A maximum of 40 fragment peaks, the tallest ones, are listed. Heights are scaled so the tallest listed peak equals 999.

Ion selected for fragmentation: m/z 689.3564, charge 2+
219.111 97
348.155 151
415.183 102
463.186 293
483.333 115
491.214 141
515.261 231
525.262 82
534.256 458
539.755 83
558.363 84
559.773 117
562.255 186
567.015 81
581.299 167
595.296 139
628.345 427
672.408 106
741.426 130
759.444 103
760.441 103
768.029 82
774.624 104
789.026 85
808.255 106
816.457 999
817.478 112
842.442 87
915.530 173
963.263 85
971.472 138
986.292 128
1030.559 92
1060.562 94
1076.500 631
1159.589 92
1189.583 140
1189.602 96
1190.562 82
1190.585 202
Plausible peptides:
* FAEDVGSNKGAIIG 0.99
Elemental formula: C60H96N16O21
Monoisotopic mass: 1376.6936 Da
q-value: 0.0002
Protein match: Amyloid-beta precursor protein (App, P12023)
Location: 691-704
Taxon: Mus musculus
Order not shown by the fragments: F1-A2, K9-A11, I13-G14
Peak labels:
219.11,b2
348.16,b3
415.18,int(AEDV)
463.19,b4
534.26,a5
558.36,y6
562.26,b5
595.30,b12^2
672.41,y7
741.43,y8-H2O
759.44,y8
816.46,y9
915.53,y10
1030.56,y11
1076.50,b11
1159.59,y12
1189.58,b12
1190.59,b12 isotope

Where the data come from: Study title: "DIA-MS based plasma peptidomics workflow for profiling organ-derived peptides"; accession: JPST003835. In terms of species, the sample is from Mus musculus. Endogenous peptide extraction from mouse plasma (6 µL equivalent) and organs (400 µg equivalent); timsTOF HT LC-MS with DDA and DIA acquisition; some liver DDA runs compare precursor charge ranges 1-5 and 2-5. Recorded for this sample: material: cerebellum; extract: endogenous peptide extract. Enzyme: none (no digestion step). The peptides were measured on timsTOF HT.